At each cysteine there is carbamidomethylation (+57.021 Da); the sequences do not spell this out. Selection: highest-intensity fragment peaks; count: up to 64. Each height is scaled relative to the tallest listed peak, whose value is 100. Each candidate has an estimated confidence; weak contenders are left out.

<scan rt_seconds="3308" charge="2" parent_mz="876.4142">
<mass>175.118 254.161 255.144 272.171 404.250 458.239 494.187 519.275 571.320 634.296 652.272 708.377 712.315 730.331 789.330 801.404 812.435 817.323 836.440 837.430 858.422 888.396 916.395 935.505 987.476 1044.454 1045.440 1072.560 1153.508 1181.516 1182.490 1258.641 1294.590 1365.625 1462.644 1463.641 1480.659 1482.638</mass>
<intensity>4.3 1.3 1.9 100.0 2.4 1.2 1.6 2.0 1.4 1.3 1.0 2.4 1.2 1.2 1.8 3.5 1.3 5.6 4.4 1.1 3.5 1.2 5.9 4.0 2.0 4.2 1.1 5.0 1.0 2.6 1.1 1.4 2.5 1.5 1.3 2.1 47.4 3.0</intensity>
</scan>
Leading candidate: YSNEWHVQHLADPR (prob. 99%)
Calculated monoisotopic mass: 1750.8176 Da | Precursor mass error: -2.1 ppm | Explained intensity: 89% | Cleavages seen: 10 of 13 | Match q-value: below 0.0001 | Observed mass: 1750.814 Da
Fragment annotation: 175.118 [y1], 272.171 [y2], 458.239 [y4], 571.320 [y5], 708.377 [y6], 836.440 [y7], 935.505 [y8], 1072.560 [y9], 1258.641 [y10], 494.187 [b4], 817.323 [b6], 916.395 [b7], 1044.454 [b8], 1181.516 [b9], 1294.590 [b10], 1365.625 [b11], 1480.659 [b12], 254.161 [y2-18], 255.144 [y2-17], 1462.644 [b12-18], 1463.641 [b12-17], 789.330 [a6], 888.396 [a7], 1153.508 [a9]

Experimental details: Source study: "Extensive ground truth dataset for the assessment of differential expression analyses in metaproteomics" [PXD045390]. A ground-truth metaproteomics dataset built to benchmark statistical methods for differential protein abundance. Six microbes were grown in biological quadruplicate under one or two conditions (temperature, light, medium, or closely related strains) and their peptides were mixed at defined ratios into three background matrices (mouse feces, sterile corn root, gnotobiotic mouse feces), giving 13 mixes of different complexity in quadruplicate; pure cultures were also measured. Proteins were proteolysed with trypsin. Spectra were acquired by HCD fragmentation; the instrument was Orbitrap Exploris 480.